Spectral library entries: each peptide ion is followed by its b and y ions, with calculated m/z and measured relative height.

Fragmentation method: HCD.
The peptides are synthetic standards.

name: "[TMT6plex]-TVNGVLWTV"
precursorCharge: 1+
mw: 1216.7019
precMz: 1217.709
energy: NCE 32
peak_list:
- [1100.630, 16.0, "b8"]
- [999.582, 24.0, "b7"]
- [813.503, 91.0, "b6"]
- [700.419, 100.0, "b5"]
- [601.351, 49.0, "b4"]
- [544.329, 23.0, "b3"]
- [430.286, 19.0, "b2"]
- [331.218, 21.0, "b1"]

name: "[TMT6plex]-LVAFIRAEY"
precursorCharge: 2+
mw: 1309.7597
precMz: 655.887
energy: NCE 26
peak_list:
- [968.520, 78.0, "y8"]
- [869.452, 55.0, "y7"]
- [798.414, 19.0, "y6"]
- [773.512, 24.0, "b5"]
- [660.428, 40.0, "b4"]
- [651.346, 9.0, "y5"]
- [565.350, 100.0, "b8++"]
- [513.360, 25.0, "b3"]
- [500.829, 7.0, "b7++"]
- [465.310, 36.0, "b6++"]
- [442.323, 28.0, "b2"]
- [343.254, 64.0, "b1"]
- [182.081, 9.0, "y1"]

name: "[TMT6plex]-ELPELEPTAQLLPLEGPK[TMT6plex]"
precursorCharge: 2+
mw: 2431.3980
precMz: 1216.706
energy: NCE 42
peak_list:
- [1337.715, 1.0, "b10"]
- [1209.656, 1.0, "b9"]
- [982.613, 3.0, "y7"]
- [940.519, 14.0, "b6"]
- [869.529, 19.0, "y6"]
- [811.476, 8.0, "b5"]
- [772.477, 2.0, "y5"]
- [698.392, 19.0, "b4"]
- [659.393, 7.0, "y4"]
- [569.350, 4.0, "b3"]
- [530.350, 31.0, "y3"]
- [473.328, 21.0, "y2"]
- [472.297, 43.0, "b2"]
- [376.276, 13.0, "y1"]
- [359.213, 100.0, "b1"]

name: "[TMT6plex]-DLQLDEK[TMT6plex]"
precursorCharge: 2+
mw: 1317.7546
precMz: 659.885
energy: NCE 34
peak_list:
- [974.572, 34.0, "y6"]
- [943.493, 21.0, "b6"]
- [861.488, 23.0, "y5"]
- [814.451, 92.0, "b5"]
- [733.429, 39.0, "y4"]
- [699.424, 25.0, "b4"]
- [620.345, 34.0, "y3"]
- [586.340, 55.0, "b3"]
- [505.318, 100.0, "y2"]
- [458.281, 31.0, "b2"]
- [376.276, 36.0, "y1"]
- [345.197, 64.0, "b1"]

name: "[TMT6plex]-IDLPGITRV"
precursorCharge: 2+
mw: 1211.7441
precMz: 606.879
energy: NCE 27
peak_list:
- [939.571, 2.0, "b7"]
- [870.504, 7.0, "y8"]
- [838.524, 6.0, "b6"]
- [755.477, 35.0, "y7"]
- [725.440, 4.0, "b5"]
- [642.393, 11.0, "y6"]
- [571.365, 16.0, "b3"]
- [548.340, 39.0, "b8++"]
- [458.281, 100.0, "b2"]
- [375.235, 2.0, "y3"]
- [343.254, 18.0, "b1"]
- [274.187, 1.0, "y2"]

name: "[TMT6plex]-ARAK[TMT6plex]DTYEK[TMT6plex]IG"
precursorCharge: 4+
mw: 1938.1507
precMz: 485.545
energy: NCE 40
peak_list:
- [939.535, 14.0, "y6"]
- [838.487, 3.0, "y5"]
- [741.932, 1.0, "y9++"]
- [706.414, 5.0, "y8++"]
- [697.396, 7.0, "b8++"]
- [675.424, 6.0, "y4"]
- [632.874, 1.0, "b7++"]
- [584.352, 8.0, "b9+++"]
- [551.343, 1.0, "b6++"]
- [546.381, 10.0, "y3"]
- [500.819, 8.0, "b5++"]
- [471.278, 1.0, "y8+++"]
- [465.266, 10.0, "b8+++"]
- [422.252, 8.0, "b7+++"]
- [367.898, 2.0, "b6+++"]
- [334.215, 100.0, "b5+++"]
- [301.207, 2.0, "b1"]
- [295.873, 2.0, "b4+++"]
- [229.158, 4.0, "b2++"]
- [189.123, 3.0, "y2"]

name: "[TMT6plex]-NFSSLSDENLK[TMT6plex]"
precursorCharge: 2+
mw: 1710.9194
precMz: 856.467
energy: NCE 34
peak_list:
- [1368.721, 11.0, "y10"]
- [1336.658, 11.0, "b10"]
- [1223.574, 21.0, "b9"]
- [1221.652, 22.0, "y9"]
- [1134.620, 18.0, "y8"]
- [1109.531, 18.0, "b8"]
- [1047.588, 17.0, "y7"]
- [980.489, 58.0, "b7"]
- [934.504, 35.0, "y6"]
- [865.462, 18.0, "b6"]
- [778.430, 34.0, "b5"]
- [732.445, 72.0, "y4"]
- [665.346, 50.0, "b4"]
- [603.403, 40.0, "y3"]
- [578.314, 40.0, "b3"]
- [491.282, 49.0, "b2"]
- [489.360, 33.0, "y2"]
- [376.276, 100.0, "y1"]
- [344.213, 85.0, "b1"]